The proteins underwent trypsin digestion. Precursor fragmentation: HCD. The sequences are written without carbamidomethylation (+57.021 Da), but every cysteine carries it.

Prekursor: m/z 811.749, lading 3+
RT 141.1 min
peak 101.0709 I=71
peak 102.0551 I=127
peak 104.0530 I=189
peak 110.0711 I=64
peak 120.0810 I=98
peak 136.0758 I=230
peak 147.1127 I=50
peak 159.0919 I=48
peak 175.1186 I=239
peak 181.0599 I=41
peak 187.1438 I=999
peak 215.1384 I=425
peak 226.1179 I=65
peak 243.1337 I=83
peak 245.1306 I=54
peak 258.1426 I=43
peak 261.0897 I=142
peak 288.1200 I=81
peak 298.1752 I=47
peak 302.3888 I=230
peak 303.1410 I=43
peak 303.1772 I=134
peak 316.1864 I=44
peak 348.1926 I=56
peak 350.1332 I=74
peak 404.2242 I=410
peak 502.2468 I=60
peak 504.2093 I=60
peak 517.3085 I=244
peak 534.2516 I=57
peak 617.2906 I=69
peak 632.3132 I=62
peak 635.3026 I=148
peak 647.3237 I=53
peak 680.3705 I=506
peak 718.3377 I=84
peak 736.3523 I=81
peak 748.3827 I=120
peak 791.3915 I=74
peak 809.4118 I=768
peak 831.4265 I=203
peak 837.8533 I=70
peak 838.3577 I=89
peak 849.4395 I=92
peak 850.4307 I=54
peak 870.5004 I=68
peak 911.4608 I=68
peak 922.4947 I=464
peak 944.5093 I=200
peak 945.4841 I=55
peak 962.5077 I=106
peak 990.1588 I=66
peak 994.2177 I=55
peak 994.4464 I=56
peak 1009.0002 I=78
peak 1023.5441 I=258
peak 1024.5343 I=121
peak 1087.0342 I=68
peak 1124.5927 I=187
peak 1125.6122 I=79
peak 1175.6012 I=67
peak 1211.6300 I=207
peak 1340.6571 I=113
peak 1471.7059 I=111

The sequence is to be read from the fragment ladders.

The precursor is at m/z 811.749, its charge is 3+, and its neutral mass is 2432.225 Da.

Take water plus a proton (19.018) as the start and read the y series from the C-terminus:
y1 175.1186: +156.1008 = R
y2 303.1772: +128.0586 = Q
y3 404.2242: +101.0470 = T
y4 517.3085: +113.0843 = L/I
y5 680.3705: +163.0620 = Y
y6 809.4118: +129.0413 = E
y7 922.4947: +113.0829 = L/I
y8 1023.5441: +101.0494 = T
y9 1124.5927: +101.0486 = T
y10 1211.6300: +87.0373 = S
y11 1340.6571: +129.0271 = E
y12 1471.7059: +131.0488 = M
Subtracting the last y ion from MH+: 961.53 = a gap that this step does not resolve

b ladder as read from the N-terminus, with a proton (1.007) as the base:
b2 215.1384: +214.1311 = a gap consistent with L/I + T
b3 316.1864: +101.0480 = T
b ion 502.2468: +186.0604 = a gap consistent with W, or A + D, or E + G
b ion 736.3523: +234.1055 = a gap consistent with A + Y, or F + S, or H + P
b ion 849.4395: +113.0872 = L/I
b ion 962.5077: +113.0682 = L/I

What the steps support is [gap 214.1311]T[gap 186.0604][gap 234.1055]LLMESTTLEYLTQR; they leave the rest open. Leu and Ile weigh the same, so both are written L.

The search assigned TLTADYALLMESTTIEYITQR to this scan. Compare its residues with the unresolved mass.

TL weighs 214.132, for the gap of 214.1311.
AD weighs 186.064, for the gap of 186.0604.
YA weighs 234.100, for the gap of 234.1055.
Whole peptide: calculated 2432.214 Da, measured 2432.225.

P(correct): 0.99
Peak labels: y1 (175.1186), y2 (303.1772), y3 (404.2242), y4 (517.3085), y5 (680.3705), y6 (809.4118), y7 (922.4947), y8 (1023.5441), y9 (1124.5927), y10 (1211.6300), y11 (1340.6571), y12 (1471.7059), b2 (215.1384), b3 (316.1864), b5 (502.2468), b7 (736.3523), b8 (849.4395), b9 (962.5077), b3-H2O (298.1752), b7-H2O (718.3377), b8-H2O (831.4265), b9-H2O (944.5093), a2 (187.1438), int IE (243.1337), int LM (245.1306), int ME (261.0897), int TAD (288.1200), int YAL (348.1926), int ADY (350.1332), imm(Q) (101.0709), imm(E) (102.0551), imm(M) (104.0530), imm(Y) (136.0758), b8+i (850.4307), y8+i (1024.5343), y9+i (1125.6122)